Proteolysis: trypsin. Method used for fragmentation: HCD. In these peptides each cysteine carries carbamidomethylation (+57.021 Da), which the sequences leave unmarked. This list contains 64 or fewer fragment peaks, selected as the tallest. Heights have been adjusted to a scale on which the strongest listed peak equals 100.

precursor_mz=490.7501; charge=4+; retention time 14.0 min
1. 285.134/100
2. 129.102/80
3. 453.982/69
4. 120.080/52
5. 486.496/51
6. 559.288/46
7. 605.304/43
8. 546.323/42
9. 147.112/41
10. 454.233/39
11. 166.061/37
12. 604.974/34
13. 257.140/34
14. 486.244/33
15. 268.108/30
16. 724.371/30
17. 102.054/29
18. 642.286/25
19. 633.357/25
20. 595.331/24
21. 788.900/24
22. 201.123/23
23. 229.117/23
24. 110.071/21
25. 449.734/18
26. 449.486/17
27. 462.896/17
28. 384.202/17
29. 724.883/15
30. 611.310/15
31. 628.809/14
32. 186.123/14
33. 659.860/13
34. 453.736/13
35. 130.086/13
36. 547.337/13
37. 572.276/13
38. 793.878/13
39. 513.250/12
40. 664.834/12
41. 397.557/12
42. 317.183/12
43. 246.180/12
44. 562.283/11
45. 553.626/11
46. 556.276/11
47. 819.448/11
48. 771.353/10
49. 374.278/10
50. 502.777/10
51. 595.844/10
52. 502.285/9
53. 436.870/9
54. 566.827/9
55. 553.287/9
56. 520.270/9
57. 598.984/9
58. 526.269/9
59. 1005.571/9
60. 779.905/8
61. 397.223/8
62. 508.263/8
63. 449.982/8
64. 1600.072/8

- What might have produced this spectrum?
  FHVEEEGKGKDASGN[Deamidated]KVK - 0.99

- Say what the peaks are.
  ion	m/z
y1+	147.11
y2+	246.18
y3+	374.28
y5+	546.32
y6+	633.36
y6++	317.18
y10++	502.78
y11++	566.83
y12++	595.33
y12+++	397.22
y13++	659.86
y14++	724.37
y15++	788.90
y15+++	526.27
y16+++	559.29
y17+++	604.97
y17++++	453.98
b2+	285.13
b3+	384.20
b4+	513.25
b5+	642.29
b11++	628.81
b16+++	572.28
b17+++	605.30
y1-H2O+	129.10
y1-NH3+	130.09
y15-H2O++	779.91
b10-H2O++	562.28
a2+	257.14
parent-H2O++++	486.24
parent-NH3++++	486.50
int. GK	186.12
int. VE-CO	201.12
int. VE	229.12
imm E	102.05
imm H	110.07
imm F	120.08
y12+++ isotope	397.56
y17++++ isotope	454.23